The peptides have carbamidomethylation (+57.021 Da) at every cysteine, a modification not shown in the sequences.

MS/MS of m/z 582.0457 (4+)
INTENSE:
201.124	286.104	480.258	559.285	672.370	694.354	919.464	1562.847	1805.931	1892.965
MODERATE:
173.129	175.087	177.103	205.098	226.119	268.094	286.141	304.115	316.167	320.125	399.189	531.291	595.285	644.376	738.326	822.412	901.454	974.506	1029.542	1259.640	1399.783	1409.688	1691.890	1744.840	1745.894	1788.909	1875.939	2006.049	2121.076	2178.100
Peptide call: FGDLSNEYPRKVPQVDGTRF [confident]
Modified residues: none | Elemental formula: C104H157N29O32 | Theoretical neutral mass: 2324.1549 Da | Precursor error: -0.5 ppm | Cleavages seen: 13 of 19 | Species: Caenorhabditis elegans | Measured neutral mass: 2324.154 Da | Stretches of unproven order: P9-V12, G17-F20
Annotated peaks:
m/z 1892.965: y(16)
m/z 919.464: y(8)
m/z 480.258: y(4)
m/z 1805.931: y(15)
m/z 1562.847: y(13)
m/z 694.354: y(6)
m/z 201.124: int(LS)
m/z 1399.783: y(12)
m/z 1691.890: y(14)
m/z 595.285: y(5)
m/z 320.125: b(3)
m/z 2006.049: y(17)
m/z 2178.100: y(19)
m/z 205.098: b(2)
m/z 1875.939: y(16)-NH3
m/z 177.103: a(2)
m/z 822.412: y(7)
m/z 286.141: int(GDL)
m/z 1788.909: y(15)-NH3
m/z 2121.076: y(18)
m/z 901.454: y(8)-H2O
m/z 226.119: int(PQ)
m/z 173.129: int(LS-CO)

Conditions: organism=Caenorhabditis elegans. Recorded for this sample: strain: syp-4::ha(ie29); gfp::cosa-1(meIs8); genotype: HA-tagged SYP-4, GFP-tagged COSA-1; material: meiotic nuclei from germline; time: young adult (48 hours after L1); medium: peptone-enriched nematode growth medium with E. coli OP50; treatment: bait: anti-HA antibody (SYP-4::HA); extract: anti-HA immunoprecipitation, in-gel digestion. The peptides result from digestion with chymotrypsin.